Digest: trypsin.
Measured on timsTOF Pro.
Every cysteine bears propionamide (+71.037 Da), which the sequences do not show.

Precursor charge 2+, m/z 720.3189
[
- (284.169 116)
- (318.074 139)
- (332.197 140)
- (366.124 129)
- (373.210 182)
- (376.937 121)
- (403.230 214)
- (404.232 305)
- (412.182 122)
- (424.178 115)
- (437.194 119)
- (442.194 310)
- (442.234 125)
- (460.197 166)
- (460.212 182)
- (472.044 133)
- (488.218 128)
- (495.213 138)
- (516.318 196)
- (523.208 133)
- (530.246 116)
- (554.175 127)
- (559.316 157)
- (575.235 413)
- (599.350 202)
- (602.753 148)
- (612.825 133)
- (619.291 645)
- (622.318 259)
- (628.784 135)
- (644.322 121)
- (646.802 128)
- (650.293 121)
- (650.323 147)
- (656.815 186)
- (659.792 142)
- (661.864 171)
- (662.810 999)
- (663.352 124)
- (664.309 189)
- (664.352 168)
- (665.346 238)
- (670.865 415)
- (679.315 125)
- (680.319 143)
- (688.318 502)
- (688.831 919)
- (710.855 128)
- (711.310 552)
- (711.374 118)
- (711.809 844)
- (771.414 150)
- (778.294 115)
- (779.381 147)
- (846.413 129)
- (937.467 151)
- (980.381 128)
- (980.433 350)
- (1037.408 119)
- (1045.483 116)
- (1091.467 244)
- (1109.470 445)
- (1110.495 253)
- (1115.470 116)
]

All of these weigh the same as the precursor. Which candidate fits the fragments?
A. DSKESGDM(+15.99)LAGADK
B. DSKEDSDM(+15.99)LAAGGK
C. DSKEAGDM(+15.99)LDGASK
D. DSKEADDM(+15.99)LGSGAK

Chosen: B (DSKEDSDM(+15.99)LAAGGK).

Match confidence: very high
Matched peaks: 332.197 -> y4, 403.230 -> y5, 442.194 -> b4-18, 460.197 -> b4, 516.318 -> y6, 575.235 -> b5, 599.350 -> y7-64, 619.291 -> y12(2+), 662.810 -> y13(2+), 663.352 -> y7, 688.318 -> p-64(2+), 711.310 -> p-18(2+), 711.809 -> p-17(2+), 980.433 -> y10, 1037.408 -> b9, 1045.483 -> y11-64, 1091.467 -> y11-18, 1109.470 -> y11